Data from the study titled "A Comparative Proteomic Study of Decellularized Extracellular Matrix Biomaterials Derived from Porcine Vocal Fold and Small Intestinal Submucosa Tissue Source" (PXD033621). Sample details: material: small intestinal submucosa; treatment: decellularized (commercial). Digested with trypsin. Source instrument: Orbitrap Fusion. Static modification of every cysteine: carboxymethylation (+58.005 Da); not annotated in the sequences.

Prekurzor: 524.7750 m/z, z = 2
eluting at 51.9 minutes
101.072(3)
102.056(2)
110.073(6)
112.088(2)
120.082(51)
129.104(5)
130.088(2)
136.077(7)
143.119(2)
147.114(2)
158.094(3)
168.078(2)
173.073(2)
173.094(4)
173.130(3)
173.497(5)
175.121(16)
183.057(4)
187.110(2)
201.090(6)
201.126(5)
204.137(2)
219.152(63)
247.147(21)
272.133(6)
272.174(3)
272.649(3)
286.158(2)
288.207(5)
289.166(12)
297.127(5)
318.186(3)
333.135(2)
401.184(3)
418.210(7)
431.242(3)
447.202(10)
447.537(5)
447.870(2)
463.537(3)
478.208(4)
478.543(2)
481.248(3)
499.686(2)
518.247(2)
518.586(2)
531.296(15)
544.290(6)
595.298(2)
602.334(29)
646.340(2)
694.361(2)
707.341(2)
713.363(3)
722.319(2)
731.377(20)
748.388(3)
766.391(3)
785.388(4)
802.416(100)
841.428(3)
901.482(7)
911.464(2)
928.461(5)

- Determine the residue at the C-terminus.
  The residue is arginine (R).

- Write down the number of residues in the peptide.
  It contains 9 residues.

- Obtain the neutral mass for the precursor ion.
  Evaluating 2 × (m/z − 1.00728) gives 1047.535 Da.

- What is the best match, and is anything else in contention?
  FVAEALENR
ID confidence: 0.99
Not ruled out: nothing close

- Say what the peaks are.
  175.121  y1
289.166  y2
418.210  y3
531.296  y4
602.334  y5
731.377  y6
802.416  y7
901.482  y8
247.147  b2
318.186  b3
158.094  y1-NH3
401.184  y3-NH3
713.363  y6-H2O
785.388  y7-NH3
219.152  a2
173.094  int. AE-CO
201.090  int. AE
102.056  imm(E)
112.088  imm(R-NH3)
120.082  imm(F)

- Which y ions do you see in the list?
  y1, y2, y3, y4, y5, y6, y7 and y8.

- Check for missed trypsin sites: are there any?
  None.